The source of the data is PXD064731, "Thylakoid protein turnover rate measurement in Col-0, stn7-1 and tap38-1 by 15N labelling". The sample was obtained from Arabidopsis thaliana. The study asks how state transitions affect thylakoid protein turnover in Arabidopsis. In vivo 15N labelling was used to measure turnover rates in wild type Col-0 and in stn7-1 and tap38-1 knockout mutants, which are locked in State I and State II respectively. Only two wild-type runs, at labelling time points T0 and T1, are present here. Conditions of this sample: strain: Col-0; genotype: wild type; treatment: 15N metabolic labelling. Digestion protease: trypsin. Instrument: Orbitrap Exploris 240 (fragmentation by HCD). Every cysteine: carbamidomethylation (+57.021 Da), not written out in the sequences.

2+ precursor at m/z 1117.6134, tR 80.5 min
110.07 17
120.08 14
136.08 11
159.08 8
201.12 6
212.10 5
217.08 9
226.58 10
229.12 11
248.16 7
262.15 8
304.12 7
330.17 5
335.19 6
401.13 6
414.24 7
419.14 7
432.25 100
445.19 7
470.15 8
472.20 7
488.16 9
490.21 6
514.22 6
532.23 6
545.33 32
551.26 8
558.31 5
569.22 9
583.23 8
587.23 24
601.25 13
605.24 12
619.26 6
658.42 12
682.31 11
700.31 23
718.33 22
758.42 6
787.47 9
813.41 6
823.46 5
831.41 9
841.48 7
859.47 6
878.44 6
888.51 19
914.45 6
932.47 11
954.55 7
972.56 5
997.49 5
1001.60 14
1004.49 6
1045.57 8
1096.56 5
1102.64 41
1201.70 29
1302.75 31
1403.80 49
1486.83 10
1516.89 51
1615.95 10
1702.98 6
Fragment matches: 248.16: y2 +TK; 335.19: y3 +S; 432.25: y4 +P; 545.33: y5 +L; 658.42: y6 +I; 787.47: y7 +E; 888.51: y8 +T; 1001.60: y9 +L; 1102.64: y10 +T; 1201.70: y11 +V; 1302.75: y12 +T; 1403.80: y13 +T; 1516.89: y14 +L; 1615.95: y15 +V; 1702.98: y16 +S; 229.12: b2 +ID; 330.17: b3 +T; 445.19: b4 +D; 532.23: b5 +S; 619.26: b6 +S; 718.33: b7 +V; 831.41: b8 +L; 932.47: b9 +T; 414.24: y4-18; 514.22: b5-18; 601.25: b6-18; 700.31: b7-18; 813.41: b8-18; 914.45: b9-18; 201.12: a2; 217.08: internal DT; 304.12: internal TDS; 419.14: internal DTDS
Possible sequences:
1) IDTDSSVLTTVTLTEILPSTK	very high, 99%
Elemental formula: C97H168N22O37
Error: +8.1 ppm
Backbone bonds with an ion: 18 of 20
Neutral mass: 2233.212 Da
Stretches of unproven order: I1-D2, T20-K21